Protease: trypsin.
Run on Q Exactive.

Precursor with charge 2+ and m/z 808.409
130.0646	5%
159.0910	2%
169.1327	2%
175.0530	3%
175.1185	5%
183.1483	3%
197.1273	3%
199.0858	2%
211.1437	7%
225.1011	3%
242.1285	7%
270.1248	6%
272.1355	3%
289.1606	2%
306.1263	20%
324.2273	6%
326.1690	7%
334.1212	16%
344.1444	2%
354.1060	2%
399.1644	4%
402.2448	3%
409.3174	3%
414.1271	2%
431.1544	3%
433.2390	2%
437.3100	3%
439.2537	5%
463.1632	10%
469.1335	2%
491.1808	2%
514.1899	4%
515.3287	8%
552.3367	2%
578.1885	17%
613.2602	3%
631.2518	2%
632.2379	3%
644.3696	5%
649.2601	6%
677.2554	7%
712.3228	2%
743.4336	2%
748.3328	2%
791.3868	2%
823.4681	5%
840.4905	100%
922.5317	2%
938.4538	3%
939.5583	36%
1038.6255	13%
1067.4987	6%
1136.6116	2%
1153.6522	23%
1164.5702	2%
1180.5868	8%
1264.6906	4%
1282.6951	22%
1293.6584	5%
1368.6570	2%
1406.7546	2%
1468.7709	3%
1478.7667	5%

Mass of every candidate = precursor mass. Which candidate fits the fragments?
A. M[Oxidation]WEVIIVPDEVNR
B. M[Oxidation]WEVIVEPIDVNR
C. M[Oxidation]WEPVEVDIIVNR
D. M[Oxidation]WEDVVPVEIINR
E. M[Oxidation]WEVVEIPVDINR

The answer is D, M[Oxidation]WEDVVPVEIINR. Matched ions (b and y): 7 for A, 7 for B, 7 for C, 16 for D and 8 for E.

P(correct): 0.99
Marked peaks: {"159.0910": "imm W", "169.1327": "internal VP-CO", "175.1185": "y1", "197.1273": "internal VP", "270.1248": "b2-CH4SO", "272.1355": "y2-NH3", "289.1606": "y2", "306.1263": "a2", "326.1690": "internal PVE", "334.1212": "b2", "344.1444": "internal EDV", "399.1644": "b3-CH4SO", "402.2448": "y3", "431.1544": "internal WED", "439.2537": "internal PVEI", "463.1632": "b3", "514.1899": "b4-CH4SO", "515.3287": "y4", "552.3367": "internal PVEII", "578.1885": "b4", "613.2602": "b5-CH4SO", "644.3696": "y5", "649.2601": "a5", "677.2554": "b5", "712.3228": "b6-CH4SO", "743.4336": "y6", "823.4681": "y7-NH3", "840.4905": "y7", "922.5317": "y8-NH3", "939.5583": "y8", "1038.6255": "y9", "1153.6522": "y10", "1264.6906": "y11-H2O", "1282.6951": "y11", "1468.7709": "y12"}
Apparently also in the isolation window: LPLIIEFTQESAQK/2 at m/z 808.95, with b2 211.1437, b3 324.2273, y4 433.2390, b4 437.3100, y7 791.3868, y8 938.4538, y9 1067.4987, y10 1180.5868, y11 1293.6584, y12 1406.7546